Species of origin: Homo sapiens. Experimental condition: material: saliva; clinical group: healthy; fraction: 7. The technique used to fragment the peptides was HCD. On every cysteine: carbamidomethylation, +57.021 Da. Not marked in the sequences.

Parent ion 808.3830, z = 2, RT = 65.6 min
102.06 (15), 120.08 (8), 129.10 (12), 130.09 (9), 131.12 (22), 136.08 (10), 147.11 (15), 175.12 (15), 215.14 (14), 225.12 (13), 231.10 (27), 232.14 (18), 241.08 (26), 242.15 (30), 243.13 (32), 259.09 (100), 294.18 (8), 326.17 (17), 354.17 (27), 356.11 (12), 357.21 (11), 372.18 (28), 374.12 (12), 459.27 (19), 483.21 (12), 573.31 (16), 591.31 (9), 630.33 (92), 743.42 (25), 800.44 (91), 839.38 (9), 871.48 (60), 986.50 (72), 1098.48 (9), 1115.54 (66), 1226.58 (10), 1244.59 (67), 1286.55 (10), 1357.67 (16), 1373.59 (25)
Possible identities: {"EEIEEDAGLGNGGLGR": "99%"}
Modifications: none
Elemental formula: C65H106N20O28
Mass error: +1.8 ppm
Backbone bonds with an ion: 12 of 15
Precursor neutral mass: 1614.751 Da
Ion assignments: 175.12 y1 | 232.14 y2 | 459.27 y5 | 573.31 y6 | 630.33 y7 | 743.42 y8 | 800.44 y9 | 871.48 y10 | 986.50 y11 | 1115.54 y12 | 1244.59 y13 | 1357.67 y14 | 259.09 b2 | 372.18 b3 | 1226.58 y13-H2O | 241.08 b2-H2O | 354.17 b3-H2O | 483.21 b4-H2O | 102.06 a1 | 231.10 a2 | 215.14 internal EI-CO | 225.12 internal EI-H2O | 242.15 internal AGL | 243.13 internal EI | 356.11 internal EED-H2O | 374.12 internal EED